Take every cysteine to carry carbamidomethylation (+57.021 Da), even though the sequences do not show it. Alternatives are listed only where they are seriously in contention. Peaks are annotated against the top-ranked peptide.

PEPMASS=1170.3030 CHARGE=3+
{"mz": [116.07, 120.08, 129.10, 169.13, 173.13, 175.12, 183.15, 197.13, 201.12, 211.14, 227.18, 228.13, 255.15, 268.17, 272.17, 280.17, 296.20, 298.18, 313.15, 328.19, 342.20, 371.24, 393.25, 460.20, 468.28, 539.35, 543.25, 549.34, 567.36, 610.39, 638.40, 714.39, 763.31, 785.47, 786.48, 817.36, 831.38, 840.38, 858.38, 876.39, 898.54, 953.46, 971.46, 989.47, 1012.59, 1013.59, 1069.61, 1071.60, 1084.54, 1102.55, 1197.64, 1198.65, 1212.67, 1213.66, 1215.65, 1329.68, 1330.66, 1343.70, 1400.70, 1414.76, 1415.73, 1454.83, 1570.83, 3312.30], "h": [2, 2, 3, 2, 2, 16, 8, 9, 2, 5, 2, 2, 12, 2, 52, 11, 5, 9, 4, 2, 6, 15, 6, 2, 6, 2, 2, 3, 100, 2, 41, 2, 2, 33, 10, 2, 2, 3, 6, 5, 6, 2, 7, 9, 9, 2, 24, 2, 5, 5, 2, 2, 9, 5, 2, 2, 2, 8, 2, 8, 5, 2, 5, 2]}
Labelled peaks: y1 175.12 | y2 272.17 | y3 371.24 | y5 567.36 | y6 638.40 | y7 785.47 | y8 898.54 | y9 1012.59 | y10 1069.61 | y11 1212.67 | y12 1343.70 | y13 1414.76 | y15 1570.83 | b5 460.20 | b8 763.31 | b9 876.39 | b10 989.47 | b11 1102.55 | b12 1215.65 | b13 1330.66 | y2-NH3 255.15 | b4-H2O 313.15 | b6-H2O 543.25 | b9-H2O 858.38 | b10-H2O 971.46 | b11-H2O 1084.54 | b12-H2O 1197.64 | internal VP-CO 169.13 | internal LS-CO 173.13 | internal PL-CO 183.15 | internal VP 197.13 | internal LS 201.12 | internal PL 211.14 | internal LL 227.18 | internal NI 228.13 | internal APV 268.17 | internal PLS-H2O 280.17 | internal VVP 296.20 | internal PLS 298.18 | internal LDV 328.19 | internal DLL 342.20 | internal PVVP 393.25 | internal PLSLG 468.28 | F immonium 120.08 | b12-H2O M+1 1198.65
Possible peptides:
1. ATSAETSDLLLLDVVPLSLGVAME(me)GNIFAPVVPR (85%)
2. anything else (15%)
Modified residues: methylation on E24
Theoretical neutral mass: 3507.8899 Da
Share of listed intensity explained: 90%
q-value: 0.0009
From protein: non-chaperonin molecular chaperone ATPase (hsp70-2, Q7RW06)
Taxon: Neurospora crassa
Observed mass: 3507.887 Da
Stretches of unproven order: A1-E5, T6-D8, V14-L19, G20-V21, P30-V31

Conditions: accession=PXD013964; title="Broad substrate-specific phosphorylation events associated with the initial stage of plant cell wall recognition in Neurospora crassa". Material from Neurospora crassa was analysed. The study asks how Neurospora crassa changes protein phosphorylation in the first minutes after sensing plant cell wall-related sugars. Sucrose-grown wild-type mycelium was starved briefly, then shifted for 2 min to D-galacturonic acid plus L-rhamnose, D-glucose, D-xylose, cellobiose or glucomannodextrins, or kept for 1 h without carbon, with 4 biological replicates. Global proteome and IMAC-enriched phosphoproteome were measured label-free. The sample: strain: FGSC 2489; genotype: wild type; medium: Vogel's salts, pre-grown on 2% sucrose; treatment: D-galacturonic acid + L-rhamnose; dose: 1 mM each; time: 2 minute. The peptides come from proteins digested with trypsin. Data were collected on Q Exactive.